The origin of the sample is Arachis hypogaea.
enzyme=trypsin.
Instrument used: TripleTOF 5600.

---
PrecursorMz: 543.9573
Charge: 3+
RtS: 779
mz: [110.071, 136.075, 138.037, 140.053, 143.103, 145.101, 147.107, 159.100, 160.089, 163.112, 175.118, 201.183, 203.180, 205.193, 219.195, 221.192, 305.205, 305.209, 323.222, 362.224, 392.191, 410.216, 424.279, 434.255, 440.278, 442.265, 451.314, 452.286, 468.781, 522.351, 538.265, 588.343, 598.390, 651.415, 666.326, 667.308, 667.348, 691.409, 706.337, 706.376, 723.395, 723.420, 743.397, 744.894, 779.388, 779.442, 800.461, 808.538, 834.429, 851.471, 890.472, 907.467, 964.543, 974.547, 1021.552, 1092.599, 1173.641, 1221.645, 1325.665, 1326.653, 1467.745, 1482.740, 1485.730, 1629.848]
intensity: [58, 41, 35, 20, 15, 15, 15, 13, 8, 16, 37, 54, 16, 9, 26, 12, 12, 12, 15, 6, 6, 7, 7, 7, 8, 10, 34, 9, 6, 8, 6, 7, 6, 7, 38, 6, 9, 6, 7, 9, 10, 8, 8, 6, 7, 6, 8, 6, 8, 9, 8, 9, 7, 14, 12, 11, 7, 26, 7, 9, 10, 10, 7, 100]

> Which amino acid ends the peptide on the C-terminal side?
Arginine, written R.

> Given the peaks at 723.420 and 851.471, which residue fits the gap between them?
The peaks are 128.051 apart, matching glutamine (Q) with residue mass 128.059.

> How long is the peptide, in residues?
Length: 11 residues.

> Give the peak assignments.
175.118  y1
538.265  y4
666.326  y6
907.467  y8
452.286  b1
723.420  b3
851.471  b4
964.543  b5
1092.599  b7
1221.645  b8
392.191  y3-NH3
706.376  b3-NH3
834.429  b4-NH3
424.279  a1
136.075  imm. Y

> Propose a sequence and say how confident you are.
(itraq8)-FRDQIGAEYAR - very high

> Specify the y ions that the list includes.
y1, y4, y6 and y8.

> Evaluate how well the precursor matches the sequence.
m/z (calc) = 543.9599; error = -4.7 ppm.

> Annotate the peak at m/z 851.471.
m/z 851.471 is identified as b4, representing the first 4 residues (FRDQ), charge 1+.